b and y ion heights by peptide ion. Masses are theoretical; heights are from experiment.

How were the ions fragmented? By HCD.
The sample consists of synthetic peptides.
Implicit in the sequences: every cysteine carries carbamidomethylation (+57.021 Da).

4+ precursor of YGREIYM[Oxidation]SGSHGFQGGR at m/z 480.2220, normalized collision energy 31
175.119, 81 = y(1)
221.092, 11 = b(2)
232.140, 25 = y(2)
253.622, 41 = b(4)^2+
289.162, 227 = y(3)
310.164, 40 = b(5)^2+
377.193, 42 = b(3)
379.502, 15 = y(11)^3+
379.688, 325 = y(7)^2+
391.695, 37 = b(6)^2+
417.220, 231 = y(4)
423.204, 127 = y(8)^2+
433.856, 61 = y(12)^3+
451.715, 272 = y(9)^2+
465.213, 40 = b(7)^2+
495.231, 999 = y(10)^2+
506.236, 232 = b(4)
564.289, 389 = y(5)
566.599, 42 = y(15)^3+
568.749, 549 = y(11)^2+
585.606, 492 = y(16)^3+
619.320, 550 = b(5)
621.310, 535 = y(6)
650.280, 87 = y(12)^2+
758.369, 72 = y(7)
782.383, 240 = b(6)
845.401, 37 = y(8)
902.423, 38 = y(9)
989.455, 35 = y(10)

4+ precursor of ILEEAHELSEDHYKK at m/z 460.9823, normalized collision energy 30
147.113, 680 = y(1)
227.175, 454 = b(2)
275.208, 354 = y(2)
288.169, 574 = y(4)^2+
345.682, 322 = y(5)^2+
410.203, 39 = y(6)^2+
429.211, 271 = y(10)^3+
438.271, 448 = y(3)
452.890, 262 = y(11)^3+
453.719, 314 = y(7)^2+
495.904, 146 = y(12)^3+
510.261, 284 = y(8)^2+
538.918, 531 = y(13)^3+
574.783, 319 = y(9)^2+
575.330, 417 = y(4)
576.613, 971 = y(14)^3+
643.312, 926 = y(10)^2+
678.831, 729 = y(11)^2+
690.357, 250 = y(5)
743.352, 999 = y(12)^2+
807.873, 973 = y(13)^2+
819.400, 191 = y(6)
822.399, 71 = b(7)
906.432, 502 = y(7)
1019.516, 274 = y(8)
1148.558, 247 = y(9)

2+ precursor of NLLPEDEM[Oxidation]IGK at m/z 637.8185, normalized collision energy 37
147.113, 45 = y(1)
204.134, 197 = y(2)
228.134, 999 = b(2)
317.218, 153 = y(3)
341.218, 596 = b(3)
464.254, 143 = y(4)
467.713, 236 = y(8)^2+
593.296, 113 = y(5)
708.323, 165 = y(6)
837.366, 134 = y(7)
934.419, 547 = y(8)
1047.503, 56 = y(9)